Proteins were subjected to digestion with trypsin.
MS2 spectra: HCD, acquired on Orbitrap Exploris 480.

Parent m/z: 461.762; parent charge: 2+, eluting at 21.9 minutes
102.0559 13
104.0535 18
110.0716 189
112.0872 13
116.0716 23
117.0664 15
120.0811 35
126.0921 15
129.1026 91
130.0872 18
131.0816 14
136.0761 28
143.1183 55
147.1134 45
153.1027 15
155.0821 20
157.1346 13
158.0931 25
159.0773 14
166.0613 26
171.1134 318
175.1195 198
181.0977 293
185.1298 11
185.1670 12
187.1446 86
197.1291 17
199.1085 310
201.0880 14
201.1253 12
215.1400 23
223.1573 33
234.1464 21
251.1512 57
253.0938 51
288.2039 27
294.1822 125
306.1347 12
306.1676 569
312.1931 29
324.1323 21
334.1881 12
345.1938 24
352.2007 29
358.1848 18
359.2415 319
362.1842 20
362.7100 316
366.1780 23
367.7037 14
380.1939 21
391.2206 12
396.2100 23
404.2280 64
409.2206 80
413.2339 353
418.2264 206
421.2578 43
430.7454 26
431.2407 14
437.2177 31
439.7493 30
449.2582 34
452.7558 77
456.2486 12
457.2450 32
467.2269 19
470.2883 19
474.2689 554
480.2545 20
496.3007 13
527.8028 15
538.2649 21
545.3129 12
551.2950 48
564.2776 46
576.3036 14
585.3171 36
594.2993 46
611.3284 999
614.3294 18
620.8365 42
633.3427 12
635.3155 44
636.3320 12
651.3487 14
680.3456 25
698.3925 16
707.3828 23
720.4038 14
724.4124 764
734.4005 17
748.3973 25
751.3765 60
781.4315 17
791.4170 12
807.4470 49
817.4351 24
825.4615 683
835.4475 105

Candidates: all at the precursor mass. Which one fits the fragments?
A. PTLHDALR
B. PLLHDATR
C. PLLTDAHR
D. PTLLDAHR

A fits best. Ion matches (b and y): 15 for A, 5 for B, 5 for C and 10 for D.

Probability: 0.99
Peak identities:
110.07: immonium H
112.09: immonium R-NH3
157.13: int. AL-CO
158.09: y1-NH3
171.11: a2
175.12: y1
181.10: b2-H2O
185.13: int. AL
187.14: int. TL-CO
197.13: int. TL-H2O
199.11: b2
215.14: int. TL
223.16: int. LH-CO
251.15: int. LH
253.09: int. HD
288.20: y2
294.18: b3-H2O
306.17: y5++
312.19: b3
324.13: int. HDA
334.19: int. TLH-H2O
352.20: int. TLH
359.24: y3
362.71: y6++
366.18: int. LHD
404.23: y7-H2O++
413.23: y7++
431.24: b4-H2O
437.22: int. LHDA
452.76: prec-H2O++
457.25: y4-NH3
467.23: int. TLHD
474.27: y4
564.28: b5
594.30: y5-NH3
611.33: y5
635.32: b6
707.38: y6-NH3
720.40: a7
724.41: y6
748.40: b7
807.45: y7-H2O
825.46: y7